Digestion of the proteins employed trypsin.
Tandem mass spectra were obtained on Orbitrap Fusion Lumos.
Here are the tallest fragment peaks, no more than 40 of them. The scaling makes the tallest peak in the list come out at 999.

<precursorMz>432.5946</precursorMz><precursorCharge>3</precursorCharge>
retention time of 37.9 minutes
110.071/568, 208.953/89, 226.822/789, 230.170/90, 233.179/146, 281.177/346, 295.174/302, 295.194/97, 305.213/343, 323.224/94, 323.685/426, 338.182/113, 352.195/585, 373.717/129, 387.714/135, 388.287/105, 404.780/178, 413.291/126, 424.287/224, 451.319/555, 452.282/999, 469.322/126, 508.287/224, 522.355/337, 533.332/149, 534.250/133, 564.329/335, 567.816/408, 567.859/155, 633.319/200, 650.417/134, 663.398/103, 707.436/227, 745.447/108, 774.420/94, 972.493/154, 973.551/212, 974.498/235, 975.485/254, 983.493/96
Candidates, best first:
#1 [TMTpro]-FHGGAAK[TMTpro] (99%)
Mods: a TMTpro tag on the N-terminus and a TMTpro tag on K7; Monoisotopic mass: 1294.7643 Da; Error: -1.8 ppm; Intensity explained: 49%
Marked peaks:
110.071/568 "H immonium", 208.953/89 "?", 226.822/789 "?", 230.170/90 "?", 233.179/146 "?", 281.177/346 "?", 295.174/302 "b(2)^2", 295.194/97 "?", 305.213/343 "whole tag", 323.224/94 "?", 323.685/426 "b(3)^2", 338.182/113 "?", 352.195/585 "b(4)^2", 373.717/129 "?", 387.714/135 "b(5)^2", 388.287/105 "?", 404.780/178 "?", 413.291/126 "?", 424.287/224 "a(1)", 451.319/555 "y(1)", 452.282/999 "b(1)", 469.322/126 "?", 508.287/224 "?", 522.355/337 "y(2)", 533.332/149 "?", 534.250/133 "?", 564.329/335 "?", 567.816/408 "?", 567.859/155 "?", 633.319/200 "?", 650.417/134 "y(4)", 663.398/103 "?", 707.436/227 "y(5)", 745.447/108 "?", 774.420/94 "b(5)", 972.493/154 "?", 973.551/212 "?", 974.498/235 "?", 975.485/254 "?", 983.493/96 "?"